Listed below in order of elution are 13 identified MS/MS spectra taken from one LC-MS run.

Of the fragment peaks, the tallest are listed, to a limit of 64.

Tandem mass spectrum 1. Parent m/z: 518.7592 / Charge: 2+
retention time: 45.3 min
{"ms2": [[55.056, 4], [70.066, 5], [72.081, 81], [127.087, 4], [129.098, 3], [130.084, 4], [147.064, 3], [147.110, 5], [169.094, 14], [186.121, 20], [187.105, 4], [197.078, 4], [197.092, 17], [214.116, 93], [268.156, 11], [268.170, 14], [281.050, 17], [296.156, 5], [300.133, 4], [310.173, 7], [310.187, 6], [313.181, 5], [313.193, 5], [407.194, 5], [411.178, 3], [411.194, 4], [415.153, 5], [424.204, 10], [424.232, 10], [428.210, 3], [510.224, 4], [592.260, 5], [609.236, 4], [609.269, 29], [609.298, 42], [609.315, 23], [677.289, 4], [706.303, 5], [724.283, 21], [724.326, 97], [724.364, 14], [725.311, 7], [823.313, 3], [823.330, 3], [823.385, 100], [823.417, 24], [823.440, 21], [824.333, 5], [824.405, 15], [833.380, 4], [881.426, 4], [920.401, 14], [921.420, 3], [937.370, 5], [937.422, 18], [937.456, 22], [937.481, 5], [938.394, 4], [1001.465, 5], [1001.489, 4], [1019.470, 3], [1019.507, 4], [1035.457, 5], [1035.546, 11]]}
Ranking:
- VNVDGQNYK (prob. 99%)
Chemical formula: C44H69N13O16; Calculated mass: 1035.4985 Da; Order taken from the database: G5-Q6
Peak labels:
72.081 → imm V
129.098 → y1-18
130.084 → y1-17
147.110 → y1
186.121 → a2
197.092 → b2-17
214.116 → b2
296.156 → b3-17
300.133 → int(GQN)
310.173 → y2
313.193 → b3
407.194 → y3-17
411.194 → b4-17
415.153 → int(DGQN)
424.232 → y3
428.210 → b4
510.224 → p-17(2+)
592.260 → y5-17
609.298 → y5
706.303 → y6-18
724.326 → y6
823.385 → y7
920.401 → y8-17
921.420 → y8-17 isotope
937.422 → y8

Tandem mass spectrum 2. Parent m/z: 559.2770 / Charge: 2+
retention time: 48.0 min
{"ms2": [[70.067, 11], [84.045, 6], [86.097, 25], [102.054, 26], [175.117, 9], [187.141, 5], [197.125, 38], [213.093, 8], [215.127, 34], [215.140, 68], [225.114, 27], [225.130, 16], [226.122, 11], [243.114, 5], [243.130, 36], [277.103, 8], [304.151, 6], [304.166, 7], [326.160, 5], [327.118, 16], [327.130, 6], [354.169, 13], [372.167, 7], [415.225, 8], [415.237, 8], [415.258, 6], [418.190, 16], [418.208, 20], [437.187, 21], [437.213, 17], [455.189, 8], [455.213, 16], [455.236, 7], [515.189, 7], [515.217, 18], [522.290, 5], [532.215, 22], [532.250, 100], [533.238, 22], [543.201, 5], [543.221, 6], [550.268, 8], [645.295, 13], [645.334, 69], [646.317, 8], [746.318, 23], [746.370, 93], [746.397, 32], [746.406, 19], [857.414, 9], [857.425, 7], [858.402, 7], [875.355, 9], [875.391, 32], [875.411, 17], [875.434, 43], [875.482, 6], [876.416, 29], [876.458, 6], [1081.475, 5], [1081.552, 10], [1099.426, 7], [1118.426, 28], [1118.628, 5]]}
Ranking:
- ELETLNNER (prob. 99%)
Chemical formula: C45H76N14O19; Calculated mass: 1116.5411 Da; Order taken from the database: E1-L2
Peak labels:
84.045 → imm E-18
86.097 → imm L/I
102.054 → a1
175.117 → y1
215.140 → a2
225.130 → b2-18
243.130 → b2
304.166 → y2
354.169 → b3-18
372.167 → b3
418.208 → y3
455.213 → b4-18
515.217 → y4-17
532.250 → y4
550.268 → p-18(2+)
645.334 → y5
746.370 → y6
857.414 → y7-18
858.402 → y7-17
875.411 → y7

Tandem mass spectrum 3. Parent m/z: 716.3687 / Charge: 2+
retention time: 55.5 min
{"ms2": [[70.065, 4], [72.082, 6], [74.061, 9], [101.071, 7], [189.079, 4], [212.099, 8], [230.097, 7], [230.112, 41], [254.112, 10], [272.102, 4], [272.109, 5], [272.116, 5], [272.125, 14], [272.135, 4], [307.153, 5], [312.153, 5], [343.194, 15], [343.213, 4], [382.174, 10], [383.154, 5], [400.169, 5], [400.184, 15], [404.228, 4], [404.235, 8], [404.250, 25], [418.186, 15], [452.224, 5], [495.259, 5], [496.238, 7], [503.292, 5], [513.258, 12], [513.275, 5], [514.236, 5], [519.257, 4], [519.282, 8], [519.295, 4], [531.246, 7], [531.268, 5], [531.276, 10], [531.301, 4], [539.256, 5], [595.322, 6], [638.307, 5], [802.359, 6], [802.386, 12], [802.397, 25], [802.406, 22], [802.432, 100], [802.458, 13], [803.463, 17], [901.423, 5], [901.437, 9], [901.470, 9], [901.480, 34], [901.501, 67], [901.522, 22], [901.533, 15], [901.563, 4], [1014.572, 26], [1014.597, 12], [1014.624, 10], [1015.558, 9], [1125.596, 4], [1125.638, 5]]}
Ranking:
- STTQLVSPVDGTVK (prob. 90%)
Chemical formula: C61H106N16O23; Calculated mass: 1430.7617 Da; Order taken from the database: S1-T2, T3-Q4, S7-V9, G11-K14
Peak labels:
70.065 → imm P
72.082 → imm V
74.061 → imm T
101.071 → imm Q
189.079 → b2
272.125 → b3-18
312.153 → int(PVD)
343.194 → int(TQL)
400.184 → b4-18
404.250 → y4
418.186 → b4
513.275 → b5-18
514.236 → b5-17
519.282 → y5
531.276 → b5
802.432 → y8
901.501 → y9
1014.572 → y10
1015.558 → y10 isotope
1125.596 → y11-17

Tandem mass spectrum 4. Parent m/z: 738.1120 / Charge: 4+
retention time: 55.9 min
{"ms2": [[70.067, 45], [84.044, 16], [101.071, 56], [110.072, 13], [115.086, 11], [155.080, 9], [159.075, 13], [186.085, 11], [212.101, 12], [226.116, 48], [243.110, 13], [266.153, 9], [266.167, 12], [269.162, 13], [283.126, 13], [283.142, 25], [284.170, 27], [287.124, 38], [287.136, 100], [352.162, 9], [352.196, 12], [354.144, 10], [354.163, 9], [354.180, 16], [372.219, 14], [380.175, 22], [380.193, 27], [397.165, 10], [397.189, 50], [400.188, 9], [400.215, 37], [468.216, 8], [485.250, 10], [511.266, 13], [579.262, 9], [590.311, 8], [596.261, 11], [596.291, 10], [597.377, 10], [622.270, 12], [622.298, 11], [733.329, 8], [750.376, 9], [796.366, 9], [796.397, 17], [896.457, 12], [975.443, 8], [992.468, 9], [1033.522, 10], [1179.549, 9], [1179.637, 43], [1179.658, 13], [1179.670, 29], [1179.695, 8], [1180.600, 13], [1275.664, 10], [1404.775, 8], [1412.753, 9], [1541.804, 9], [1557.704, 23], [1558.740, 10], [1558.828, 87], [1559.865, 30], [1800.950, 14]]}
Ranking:
- TGQLPGGANPQQGGQPGPQPNAGKDSILHK (prob. 90%)
Chemical formula: C125H201N41O42; Calculated mass: 2948.4853 Da; Order taken from the database: T1-G2, P5-N9, P10-Q12, G13-Q15, P16-G17, P18-Q19, P20-D25, S26-L28, H29-K30
Peak labels:
70.067 → imm P
84.044 → imm Q-17
101.071 → imm Q
110.072 → imm H
159.075 → b2
186.085 → int(GGA)
212.101 → int(PGG)
243.110 → int(GAN)
266.167 → y2-18
283.142 → int(ANP)
284.170 → y2
287.136 → b3
354.180 → int(PQQ)
372.219 → a4
380.193 → int(QPGP)
397.189 → int(PGGAN)
400.215 → b4
468.216 → int(NPQQ)
590.311 → y11(2+)
597.377 → y5
796.397 → b9
1179.658 → y11
1275.664 → y26(2+)
1404.775 → y13
1541.804 → y15-17
1558.828 → y15
1800.950 → y18

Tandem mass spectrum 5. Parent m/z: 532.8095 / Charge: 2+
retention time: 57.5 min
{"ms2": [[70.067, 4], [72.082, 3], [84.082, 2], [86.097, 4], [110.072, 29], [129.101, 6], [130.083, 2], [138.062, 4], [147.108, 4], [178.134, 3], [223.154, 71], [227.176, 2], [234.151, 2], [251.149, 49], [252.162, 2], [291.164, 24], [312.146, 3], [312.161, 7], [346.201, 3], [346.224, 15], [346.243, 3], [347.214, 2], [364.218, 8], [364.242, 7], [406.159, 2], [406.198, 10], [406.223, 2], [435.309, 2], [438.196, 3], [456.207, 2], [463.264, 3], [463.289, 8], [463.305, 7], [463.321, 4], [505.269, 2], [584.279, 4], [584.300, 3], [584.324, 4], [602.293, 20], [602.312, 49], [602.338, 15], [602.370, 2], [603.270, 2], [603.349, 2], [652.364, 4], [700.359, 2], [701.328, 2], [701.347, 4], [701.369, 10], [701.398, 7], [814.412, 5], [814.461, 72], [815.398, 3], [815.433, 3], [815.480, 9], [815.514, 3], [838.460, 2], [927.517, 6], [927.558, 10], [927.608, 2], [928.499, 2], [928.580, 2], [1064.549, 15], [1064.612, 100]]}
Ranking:
- HILVPVDGSK (prob. 99%)
Chemical formula: C48H81N13O14; Calculated mass: 1063.6026 Da; Order taken from the database: none
Peak labels:
70.067 → imm P
72.082 → imm V
84.082 → imm K-17
86.097 → imm L/I
110.072 → imm H
129.101 → y1-18
130.083 → y1-17
147.108 → y1
223.154 → a2
227.176 → int(IL)
234.151 → y2
251.149 → b2
291.164 → y3
346.224 → b3-18
364.242 → b3
406.198 → y4
435.309 → a4
456.207 → int(PVDGS)
463.305 → b4
505.269 → y5
584.300 → y6-18
602.312 → y6
701.369 → y7
814.461 → y8
927.558 → y9
1064.612 → p

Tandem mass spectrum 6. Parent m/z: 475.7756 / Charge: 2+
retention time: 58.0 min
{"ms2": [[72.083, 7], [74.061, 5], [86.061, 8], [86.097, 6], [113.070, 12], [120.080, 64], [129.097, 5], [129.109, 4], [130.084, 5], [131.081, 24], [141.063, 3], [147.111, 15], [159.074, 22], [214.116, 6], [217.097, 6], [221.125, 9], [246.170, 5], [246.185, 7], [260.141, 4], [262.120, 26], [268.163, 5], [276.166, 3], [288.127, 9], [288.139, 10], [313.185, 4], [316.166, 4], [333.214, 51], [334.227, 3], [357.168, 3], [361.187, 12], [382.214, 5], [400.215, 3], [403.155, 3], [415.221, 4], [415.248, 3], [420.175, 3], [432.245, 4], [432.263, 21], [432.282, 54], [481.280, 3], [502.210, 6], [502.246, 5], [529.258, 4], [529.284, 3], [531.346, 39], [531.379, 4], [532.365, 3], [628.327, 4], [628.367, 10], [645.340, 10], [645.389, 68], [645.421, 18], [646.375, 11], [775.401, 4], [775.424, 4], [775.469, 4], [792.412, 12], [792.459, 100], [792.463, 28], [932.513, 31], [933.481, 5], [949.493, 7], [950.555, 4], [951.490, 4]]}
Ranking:
- GTFNVVSVK (prob. 99%)
Chemical formula: C43H71N11O13; Calculated mass: 949.5233 Da; Order taken from the database: G1-T2
Peak labels:
72.083 → imm V
74.061 → imm T
120.080 → imm F
130.084 → y1-17
131.081 → a2
141.063 → b2-18
147.111 → y1
159.074 → b2
214.116 → int(NV)
246.185 → y2
262.120 → int(FN)
288.139 → b3-18
313.185 → int(NVV)
333.214 → y3
361.187 → int(FNV)
400.215 → int(NVVS)
403.155 → b4-17
415.248 → y4-17
420.175 → b4
432.282 → y4
502.246 → b5-17
531.346 → y5
628.367 → y6-17
645.389 → y6
775.424 → y7-17
792.463 → y7

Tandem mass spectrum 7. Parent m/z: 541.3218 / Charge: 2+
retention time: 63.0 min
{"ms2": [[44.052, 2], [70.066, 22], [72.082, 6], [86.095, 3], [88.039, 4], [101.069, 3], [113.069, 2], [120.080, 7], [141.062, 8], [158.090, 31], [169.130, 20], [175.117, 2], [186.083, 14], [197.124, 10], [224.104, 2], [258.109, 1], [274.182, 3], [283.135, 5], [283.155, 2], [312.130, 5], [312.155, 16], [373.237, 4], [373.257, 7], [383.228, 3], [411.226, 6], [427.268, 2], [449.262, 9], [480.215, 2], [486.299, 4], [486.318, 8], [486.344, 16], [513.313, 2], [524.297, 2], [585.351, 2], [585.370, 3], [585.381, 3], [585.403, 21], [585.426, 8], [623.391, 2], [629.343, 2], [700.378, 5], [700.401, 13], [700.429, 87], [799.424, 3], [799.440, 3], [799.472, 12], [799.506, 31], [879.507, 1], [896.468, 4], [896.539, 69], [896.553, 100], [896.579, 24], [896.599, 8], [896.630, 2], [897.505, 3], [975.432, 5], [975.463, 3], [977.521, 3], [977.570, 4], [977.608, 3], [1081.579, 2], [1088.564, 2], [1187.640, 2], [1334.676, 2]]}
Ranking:
- NAPVDVLVVR (prob. 99%)
Chemical formula: C48H84N14O14; Calculated mass: 1080.6291 Da; Order taken from the database: N1-A2
Peak labels:
70.066 → imm P
72.082 → imm V
86.095 → imm L/I
88.039 → imm D
158.090 → a2
169.130 → int(PV-28)
175.117 → y1
186.083 → b2
197.124 → int(PV)
274.182 → y2
283.135 → b3
312.155 → int(PVD)
373.257 → y3
411.226 → int(PVDV)
480.215 → b5-17
486.344 → y4
524.297 → int(PVDVL)
585.403 → y5
700.429 → y6
799.506 → y7
879.507 → y8-17
896.553 → y8

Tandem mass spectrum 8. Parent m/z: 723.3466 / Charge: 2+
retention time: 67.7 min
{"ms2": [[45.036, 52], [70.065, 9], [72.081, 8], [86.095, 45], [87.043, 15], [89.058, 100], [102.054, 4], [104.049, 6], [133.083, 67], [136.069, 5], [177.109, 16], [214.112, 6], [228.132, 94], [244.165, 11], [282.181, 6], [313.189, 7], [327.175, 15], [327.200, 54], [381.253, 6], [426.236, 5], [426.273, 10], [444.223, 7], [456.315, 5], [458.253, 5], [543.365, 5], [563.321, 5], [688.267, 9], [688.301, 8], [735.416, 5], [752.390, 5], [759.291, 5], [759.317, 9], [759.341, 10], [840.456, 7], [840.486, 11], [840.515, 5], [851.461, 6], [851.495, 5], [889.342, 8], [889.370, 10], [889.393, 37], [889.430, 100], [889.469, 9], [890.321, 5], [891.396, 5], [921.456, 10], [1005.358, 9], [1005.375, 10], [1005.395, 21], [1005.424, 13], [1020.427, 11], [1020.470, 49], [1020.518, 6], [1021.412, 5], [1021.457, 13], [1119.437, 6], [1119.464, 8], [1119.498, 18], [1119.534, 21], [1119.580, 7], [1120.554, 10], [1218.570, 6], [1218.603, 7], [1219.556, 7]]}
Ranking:
- INVVMPYYGYAR (prob. 90%)
Chemical formula: C68H100N16O17S; Calculated mass: 1444.7173 Da; Order taken from the database: I1-N2, P6-R12
Peak labels:
70.065 → imm P
72.081 → imm V
86.095 → imm L/I
228.132 → b2
313.189 → int(NVV)
327.200 → b3
426.273 → b4
444.223 → int(NVVM)
889.430 → y7
1020.470 → y8
1021.457 → y8 isotope
1119.534 → y9
1120.554 → y9 isotope
1218.603 → y10

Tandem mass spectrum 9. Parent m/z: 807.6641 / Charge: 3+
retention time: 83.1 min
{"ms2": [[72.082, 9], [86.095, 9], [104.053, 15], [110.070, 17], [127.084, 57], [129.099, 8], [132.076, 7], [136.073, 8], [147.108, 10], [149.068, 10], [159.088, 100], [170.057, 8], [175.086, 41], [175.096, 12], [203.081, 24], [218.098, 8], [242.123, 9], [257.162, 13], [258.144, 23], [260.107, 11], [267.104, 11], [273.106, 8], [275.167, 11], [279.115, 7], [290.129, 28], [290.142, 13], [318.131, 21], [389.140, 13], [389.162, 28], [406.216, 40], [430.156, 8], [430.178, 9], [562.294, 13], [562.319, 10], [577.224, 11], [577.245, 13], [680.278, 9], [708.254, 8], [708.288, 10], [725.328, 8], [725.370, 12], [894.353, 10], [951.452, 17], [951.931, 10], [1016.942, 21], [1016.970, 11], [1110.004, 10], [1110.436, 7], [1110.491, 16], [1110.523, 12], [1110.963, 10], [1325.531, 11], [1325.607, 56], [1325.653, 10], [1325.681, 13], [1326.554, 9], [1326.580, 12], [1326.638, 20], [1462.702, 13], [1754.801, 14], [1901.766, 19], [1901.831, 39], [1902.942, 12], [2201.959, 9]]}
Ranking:
- AMWMFYEHPETSWYGVMQK (prob. 99%)
Chemical formula: C113H153N25O29S3; Calculated mass: 2420.0428 Da; Order taken from the database: A1-M2, Y6-E7, P9-W13, G15-V16
Peak labels:
72.082 → imm V
104.053 → imm M
110.070 → imm H
129.099 → y1-18
136.073 → imm Y
147.108 → y1
175.086 → a2
203.081 → b2
257.162 → y2-18
258.144 → y2-17
260.107 → int(MQ)
267.104 → int(EH)
275.167 → y2
279.115 → int(MF)
318.131 → int(ETS)
389.162 → b3
406.216 → y3
562.294 → y5
577.245 → int(FYEH)
725.370 → y6
951.452 → y15(2+)
1016.942 → y16(2+)
1110.004 → y17(2+)
1110.491 → y17(2+) isotope
1110.523 → y17(2+) isotope
1325.607 → y11
1462.702 → y12
1754.801 → y14
1901.831 → y15
2201.959 → y17-17

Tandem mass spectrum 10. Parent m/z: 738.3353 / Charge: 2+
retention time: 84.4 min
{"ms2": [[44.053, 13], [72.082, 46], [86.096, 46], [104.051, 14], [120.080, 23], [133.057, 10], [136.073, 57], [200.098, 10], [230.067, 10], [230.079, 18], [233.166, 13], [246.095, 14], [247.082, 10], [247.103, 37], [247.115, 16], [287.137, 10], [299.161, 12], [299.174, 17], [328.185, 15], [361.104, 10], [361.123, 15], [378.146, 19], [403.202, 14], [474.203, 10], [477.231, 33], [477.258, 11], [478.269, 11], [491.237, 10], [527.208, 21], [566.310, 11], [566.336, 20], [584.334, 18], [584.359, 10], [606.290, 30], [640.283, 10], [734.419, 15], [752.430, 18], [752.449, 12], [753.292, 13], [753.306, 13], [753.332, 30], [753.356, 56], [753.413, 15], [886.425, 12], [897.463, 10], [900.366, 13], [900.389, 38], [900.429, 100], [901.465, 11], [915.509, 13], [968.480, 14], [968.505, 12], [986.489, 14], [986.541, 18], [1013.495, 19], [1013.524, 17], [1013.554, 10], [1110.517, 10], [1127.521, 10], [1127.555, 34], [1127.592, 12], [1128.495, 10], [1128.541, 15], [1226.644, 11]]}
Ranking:
- ESAQELLDVLMNN (prob. 90%)
Chemical formula: C61H102N16O24S; Calculated mass: 1474.6974 Da; Order taken from the database: E1-D8
Peak labels:
72.082 → imm V
86.096 → imm L/I
104.051 → imm M
133.057 → y1
230.079 → y2-17
247.103 → y2
287.137 → int(SAQ)
328.185 → int(LDV)
361.123 → y3-17
378.146 → y3
474.203 → y4-17
491.237 → y4
527.208 → b5-18
640.283 → b6-18
753.356 → b7-18
886.425 → b8
968.480 → b9-17
Probably co-isolated: QAVLTAPAYAVNLFFENSTR (3+, m/z 738.03): b3 299.174, y5 606.290, b8 752.430, y7 900.429, b9 915.509, b10 986.541, y8 1013.524, y9 1127.555

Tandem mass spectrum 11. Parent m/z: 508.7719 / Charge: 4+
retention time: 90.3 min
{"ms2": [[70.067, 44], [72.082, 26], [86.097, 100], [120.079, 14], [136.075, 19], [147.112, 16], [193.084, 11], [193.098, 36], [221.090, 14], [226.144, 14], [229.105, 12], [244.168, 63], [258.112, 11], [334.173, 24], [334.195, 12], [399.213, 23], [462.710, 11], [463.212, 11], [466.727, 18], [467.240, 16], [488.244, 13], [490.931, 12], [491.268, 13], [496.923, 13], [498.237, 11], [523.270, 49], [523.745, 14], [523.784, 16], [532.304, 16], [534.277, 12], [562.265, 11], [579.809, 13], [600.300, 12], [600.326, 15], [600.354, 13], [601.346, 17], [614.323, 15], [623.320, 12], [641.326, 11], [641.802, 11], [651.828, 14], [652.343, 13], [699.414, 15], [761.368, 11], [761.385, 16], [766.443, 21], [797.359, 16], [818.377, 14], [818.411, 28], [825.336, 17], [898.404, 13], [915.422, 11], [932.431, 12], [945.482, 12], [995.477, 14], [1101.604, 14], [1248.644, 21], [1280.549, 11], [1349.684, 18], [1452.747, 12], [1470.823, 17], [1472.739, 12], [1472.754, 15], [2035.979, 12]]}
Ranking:
- GYIVEPAGSILNGGPAHSHR (prob. 99%)
Chemical formula: C89H138N28O27; Calculated mass: 2031.0286 Da; Order taken from the database: G1-Y2, V4-E5, P6-A7, G14-H17, S18-R20
Peak labels:
70.067 → imm P
72.082 → imm V
86.097 → imm L/I
136.075 → imm Y
193.098 → a2
221.090 → b2
334.173 → b3
399.213 → y3
466.727 → y9(2+)
490.931 → y15(3+)
491.268 → y15(3+) isotope
523.270 → y10(2+)
562.265 → b5
579.809 → y11(2+)
614.323 → y12-18(2+)
623.320 → y12(2+)
641.326 → b6-18
651.828 → y13(2+)
761.385 → y7
818.411 → y8
915.422 → y9-17
932.431 → y9
1452.747 → y15-18

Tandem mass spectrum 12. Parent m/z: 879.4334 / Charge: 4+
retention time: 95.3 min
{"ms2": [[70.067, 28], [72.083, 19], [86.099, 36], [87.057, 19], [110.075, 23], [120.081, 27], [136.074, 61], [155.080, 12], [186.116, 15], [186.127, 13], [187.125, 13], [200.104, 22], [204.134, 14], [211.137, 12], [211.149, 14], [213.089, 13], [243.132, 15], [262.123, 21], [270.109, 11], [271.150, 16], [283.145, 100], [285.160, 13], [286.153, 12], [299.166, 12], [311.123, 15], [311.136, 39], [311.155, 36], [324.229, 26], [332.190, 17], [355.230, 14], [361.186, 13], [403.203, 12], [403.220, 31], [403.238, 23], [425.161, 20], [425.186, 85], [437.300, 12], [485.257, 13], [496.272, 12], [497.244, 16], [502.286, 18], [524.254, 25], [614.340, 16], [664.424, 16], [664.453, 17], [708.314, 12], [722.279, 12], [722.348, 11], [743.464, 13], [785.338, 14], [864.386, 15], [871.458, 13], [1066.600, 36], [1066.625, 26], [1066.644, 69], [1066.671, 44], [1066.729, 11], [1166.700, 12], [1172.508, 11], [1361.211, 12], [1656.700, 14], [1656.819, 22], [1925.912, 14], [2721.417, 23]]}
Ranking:
- YFNVAGAAPDGTIGEDHGPETHLVPIILQVAQGK (prob. 90%)
Chemical formula: C158H244N42O49; Calculated mass: 3513.7892 Da; Order taken from the database: Y1-F2, A5-A8, P9-V24, P25-I27, L28-Q29, G33-K34
Peak labels:
70.067 → imm P
72.083 → imm V
86.099 → imm L/I
87.057 → imm N
120.081 → imm F
136.074 → imm Y
155.080 → int(GP)
186.127 → y2-18
200.104 → int(AQ)
204.134 → y2
213.089 → int(PD)
243.132 → y5-17(2+)
262.123 → int(FN)
270.109 → int(PDG)
283.145 → a2
285.160 → int(NVA)
299.166 → int(QVA)
311.136 → b2
324.229 → int(PII)
332.190 → y3
355.230 → int(ILQ)
361.186 → int(FNV)
403.238 → y4
425.186 → b3
485.257 → y5-17
502.286 → y5
524.254 → b4
743.464 → y7
1066.671 → y10
1361.211 → y26(2+)
2721.417 → y26

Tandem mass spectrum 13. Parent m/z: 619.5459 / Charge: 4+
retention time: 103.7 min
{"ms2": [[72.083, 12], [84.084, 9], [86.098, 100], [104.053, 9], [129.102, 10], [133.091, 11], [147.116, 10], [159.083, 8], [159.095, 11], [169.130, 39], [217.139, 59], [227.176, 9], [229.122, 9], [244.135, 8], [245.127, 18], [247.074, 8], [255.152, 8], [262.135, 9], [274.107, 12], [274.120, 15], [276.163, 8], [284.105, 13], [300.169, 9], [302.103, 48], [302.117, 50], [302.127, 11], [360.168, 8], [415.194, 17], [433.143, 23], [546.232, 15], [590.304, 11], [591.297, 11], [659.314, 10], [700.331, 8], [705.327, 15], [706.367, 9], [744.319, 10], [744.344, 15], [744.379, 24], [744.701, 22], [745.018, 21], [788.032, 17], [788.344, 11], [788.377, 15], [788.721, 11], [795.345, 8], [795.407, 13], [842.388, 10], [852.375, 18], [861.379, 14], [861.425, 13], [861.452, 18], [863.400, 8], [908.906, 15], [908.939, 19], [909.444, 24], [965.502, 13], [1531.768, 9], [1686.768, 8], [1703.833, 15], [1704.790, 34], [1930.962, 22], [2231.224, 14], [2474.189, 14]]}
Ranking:
- IMDWLIDGFKEEHGVDLSQDK (prob. 99%)
Chemical formula: C110H167N27O36S; Calculated mass: 2474.1788 Da; Order taken from the database: D7-G8, F9-H13, G14-V15, L17-Q19
Peak labels:
72.083 → imm V
86.098 → imm L/I
104.053 → imm M
129.102 → y1-18
147.116 → y1
217.139 → a2
244.135 → y2-18
245.127 → b2
262.135 → y2
360.168 → b3
415.194 → int(DWL)
433.143 → int(MDW)
546.232 → b4
590.304 → y5
659.314 → b5
705.327 → y6
744.344 → y19(3+)
788.032 → y20(3+)
788.377 → y20(3+) isotope
788.721 → y20(3+) 2nd isotope
852.375 → y15(2+)
861.425 → y8
908.939 → y16(2+)
909.444 → y16(2+) isotope
965.502 → y17(2+)
1531.768 → y13
1686.768 → y15-17
1703.833 → y15

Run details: Cells removed by repeated centrifugation and 0.45 µm filtration; vesicles pelleted by ultracentrifugation. Pellets lysed by pressure in n-propanol/ammonium bicarbonate; pressure-cycling trypsin digestion; C18 nano-LC 180 min gradient, TripleTOF 5600 data-dependent MS/MS. Experimental condition: organism: Lactobacillus reuteri; strain: ATCC 23272; material: cell pellet; time: 60 h growth; medium: MRS broth, anaerobic. The peptides come from proteins digested with trypsin. The spectra were recorded on TripleTOF 5600.